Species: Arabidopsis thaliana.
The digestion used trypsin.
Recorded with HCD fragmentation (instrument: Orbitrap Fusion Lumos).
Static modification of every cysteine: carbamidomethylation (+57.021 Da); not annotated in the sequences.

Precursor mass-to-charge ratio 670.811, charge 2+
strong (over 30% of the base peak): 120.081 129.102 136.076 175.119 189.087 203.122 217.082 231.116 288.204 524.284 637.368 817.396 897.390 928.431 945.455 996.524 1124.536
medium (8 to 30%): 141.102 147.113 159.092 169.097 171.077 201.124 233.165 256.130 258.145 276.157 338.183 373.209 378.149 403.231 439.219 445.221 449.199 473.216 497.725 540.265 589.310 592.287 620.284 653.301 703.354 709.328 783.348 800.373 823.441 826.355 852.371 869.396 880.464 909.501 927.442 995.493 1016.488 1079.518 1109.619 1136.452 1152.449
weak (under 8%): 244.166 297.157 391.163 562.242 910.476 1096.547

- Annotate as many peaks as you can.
  175.12 is y1 +R | 338.18 is y2 +Y | 524.28 is y4 +SV | 637.37 is y5 +I | 823.44 is y6 +W | 880.46 is y7 +G | 995.49 is y8 +D | 1124.54 is y9 +E | 217.08 is b2 +SE | 189.09 is a2 | 136.08 is immonium Y | 159.09 is immonium W

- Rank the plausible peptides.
  1) SEEDGWISVYR 0.99
Apparently also in the isolation window: ATYHFYNPAQNNWDLR (3+), giving 288.20 is y2 | 403.23 is y3 | 473.22 is b4 | 589.31 is y4 | 620.28 is b5 | 703.35 is y5 | 783.35 is b6 | 817.40 is y6 | 897.39 is b7 | 945.46 is y7 | 1016.49 is y8